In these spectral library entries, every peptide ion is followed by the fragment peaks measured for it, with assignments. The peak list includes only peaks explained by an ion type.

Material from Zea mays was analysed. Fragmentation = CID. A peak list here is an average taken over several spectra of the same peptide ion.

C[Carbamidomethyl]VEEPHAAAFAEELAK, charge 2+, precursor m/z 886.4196
232.108 → 1785 a(2)+
331.225 → 1979 y(3)+
364.151 → 1108 internal EPH
389.147 → 3686 b(3)+
460.269 → 2087 y(4)+
518.184 → 10000 b(4)+
589.305 → 2483 y(5)+
595.289 → 1575 internal PHAAAF
615.229 → 1943 b(5)+
627.816 → 7946 y(12)++
721.297 → 5987 b(13)++
724.294 → 3622 a(6)+
748.356 → 2171 y(14)-NH3++
752.291 → 2295 b(6)+
756.858 → 4210 y(14)++
757.373 → 2460 y(14)++ isotope
777.830 → 3397 b(14)++
807.424 → 2438 y(7)+
813.357 → 2386 b(15)++
823.332 → 3563 b(7)+
877.896 → 8046 p-NH3++
894.365 → 4080 b(8)+
949.488 → 5209 y(9)+
965.400 → 2818 b(9)+
1020.519 → 1507 y(10)+
1112.474 → 1667 b(10)+
1157.558 → 978 y(11)+
1254.636 → 9042 y(12)+
Chance of being right: 0.99

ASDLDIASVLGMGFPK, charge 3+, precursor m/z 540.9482
244.161 → 1127 y(2)+
387.181 → 727 b(4)+
391.231 → 984 y(3)+
431.172 → 1720 internal SDLD
448.249 → 1472 y(4)+
484.196 → 1337 b(5)-H2O+
502.206 → 3052 b(5)+
579.282 → 1633 y(5)+
636.307 → 10000 y(6)+
674.369 → 753 y(13)++
686.328 → 1180 b(7)+
749.390 → 6396 y(7)+
755.347 → 2023 b(8)-H2O+
848.471 → 818 y(8)+
935.492 → 2581 y(9)+
Chance of being right: 0.99

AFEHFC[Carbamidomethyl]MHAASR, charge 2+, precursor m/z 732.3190
267.100 → 635 internal EH
404.219 → 2958 y(4)+
457.207 → 2236 a(4)+
485.207 → 3979 b(4)+
490.214 → 1306 y(8)++
541.282 → 2627 y(5)+
558.734 → 6692 y(9)++
604.277 → 2059 a(5)+
614.258 → 1811 b(5)-H2O+
614.751 → 1816 y(10)-NH3++
623.256 → 5163 y(10)++
632.274 → 3566 b(5)+
672.312 → 1892 y(6)+
696.787 → 2238 y(11)++
723.298 → 3285 p-H2O++
792.309 → 1293 b(6)+
793.302 → 1131 b(6)+ isotope
832.344 → 10000 y(7)+
923.339 → 1148 b(7)+
979.416 → 8280 y(8)+
980.408 → 4156 y(8)+ isotope
1060.399 → 1286 b(8)+
1116.469 → 2269 y(9)+
1245.511 → 1031 y(10)+
Chance of being right: 0.99

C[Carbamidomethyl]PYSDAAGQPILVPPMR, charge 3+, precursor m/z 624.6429
324.222 → 1183 internal PIL
403.206 → 1087 y(3)+
421.149 → 1173 b(3)+
483.232 → 1580 y(4)-NH3+
500.257 → 9468 y(4)+
534.214 → 862 internal PYSDA
599.325 → 5379 y(5)+
666.243 → 831 a(6)+
694.236 → 3833 b(6)+
712.408 → 10000 y(6)+
765.274 → 3933 b(7)+
822.299 → 1877 b(8)+
825.489 → 1744 y(7)+
922.542 → 5332 y(8)+
950.355 → 5528 b(9)+
1273.561 → 245 b(12)+
Chance of being right: 0.99

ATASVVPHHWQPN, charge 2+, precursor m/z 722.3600
230.116 → 1049 y(2)+
313.158 → 953 b(4)-H2O+
358.166 → 867 y(3)+
372.172 → 892 internal PHH
412.215 → 3977 b(5)-H2O+
430.222 → 927 b(5)+
471.235 → 884 internal VPHH
507.739 → 962 y(8)++
592.280 → 1127 y(10)-NH3++
600.784 → 1040 y(10)++
608.310 → 901 b(7)-H2O+
681.305 → 537 y(5)+
763.396 → 529 b(8)+
818.369 → 2167 y(6)+
900.444 → 979 b(9)+
915.406 → 10000 y(7)+
1014.495 → 615 y(8)+
1086.533 → 1351 b(10)+
1113.550 → 1074 y(9)+
1200.601 → 1552 y(10)+
1214.592 → 1118 b(11)+
1271.603 → 529 y(11)+
Chance of being right: 0.99